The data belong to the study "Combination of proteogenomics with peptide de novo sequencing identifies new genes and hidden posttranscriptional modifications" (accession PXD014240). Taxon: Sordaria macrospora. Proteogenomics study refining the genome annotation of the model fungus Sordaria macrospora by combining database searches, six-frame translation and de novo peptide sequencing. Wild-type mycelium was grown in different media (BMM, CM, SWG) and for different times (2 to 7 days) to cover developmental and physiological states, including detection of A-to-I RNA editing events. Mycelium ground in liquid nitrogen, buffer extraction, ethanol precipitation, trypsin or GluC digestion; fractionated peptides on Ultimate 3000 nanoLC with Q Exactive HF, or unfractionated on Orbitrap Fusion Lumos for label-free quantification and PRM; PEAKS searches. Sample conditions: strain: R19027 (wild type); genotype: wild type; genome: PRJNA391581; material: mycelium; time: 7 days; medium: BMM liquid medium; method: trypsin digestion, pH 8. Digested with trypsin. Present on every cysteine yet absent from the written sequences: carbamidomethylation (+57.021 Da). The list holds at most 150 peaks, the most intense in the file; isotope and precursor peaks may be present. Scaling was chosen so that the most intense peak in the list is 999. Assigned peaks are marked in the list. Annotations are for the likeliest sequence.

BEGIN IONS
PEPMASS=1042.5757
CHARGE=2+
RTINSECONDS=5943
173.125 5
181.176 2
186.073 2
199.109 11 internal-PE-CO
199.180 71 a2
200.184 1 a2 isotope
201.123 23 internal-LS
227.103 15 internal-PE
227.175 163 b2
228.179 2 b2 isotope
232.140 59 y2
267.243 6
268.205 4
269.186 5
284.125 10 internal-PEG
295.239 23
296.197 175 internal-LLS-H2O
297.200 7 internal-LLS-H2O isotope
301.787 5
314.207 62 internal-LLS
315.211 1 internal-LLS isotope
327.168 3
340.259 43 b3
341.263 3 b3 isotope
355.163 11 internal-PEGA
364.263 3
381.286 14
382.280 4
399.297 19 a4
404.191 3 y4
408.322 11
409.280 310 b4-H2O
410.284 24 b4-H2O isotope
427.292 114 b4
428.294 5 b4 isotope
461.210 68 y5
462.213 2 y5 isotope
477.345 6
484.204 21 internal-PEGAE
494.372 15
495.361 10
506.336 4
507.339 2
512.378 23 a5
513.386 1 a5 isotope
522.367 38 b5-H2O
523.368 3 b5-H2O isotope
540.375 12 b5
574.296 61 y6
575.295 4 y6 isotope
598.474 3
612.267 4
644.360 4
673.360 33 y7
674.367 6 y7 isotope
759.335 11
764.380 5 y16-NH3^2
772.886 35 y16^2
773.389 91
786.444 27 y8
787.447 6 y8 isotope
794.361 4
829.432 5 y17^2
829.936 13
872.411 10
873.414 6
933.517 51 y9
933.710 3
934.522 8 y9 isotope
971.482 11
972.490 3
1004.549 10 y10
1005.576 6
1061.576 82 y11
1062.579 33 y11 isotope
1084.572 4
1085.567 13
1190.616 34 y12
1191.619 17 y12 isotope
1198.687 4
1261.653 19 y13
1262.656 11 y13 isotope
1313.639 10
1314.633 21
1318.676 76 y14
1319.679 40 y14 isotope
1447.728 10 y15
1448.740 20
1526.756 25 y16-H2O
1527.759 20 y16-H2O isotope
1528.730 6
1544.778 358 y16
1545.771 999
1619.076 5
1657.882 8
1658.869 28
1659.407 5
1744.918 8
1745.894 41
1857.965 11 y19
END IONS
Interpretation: ILLSIPEGAEGAFLVIGGDGR
Match confidence: 0.99
Formula: C94H154N24O29
Precursor mass error: +2.6 ppm
Intensity explained: 61%
Protein's organism: Sordaria macrospora
Specificity: one end was not made by the enzyme
Residues whose order the peaks leave open: G18-D19, G20-R21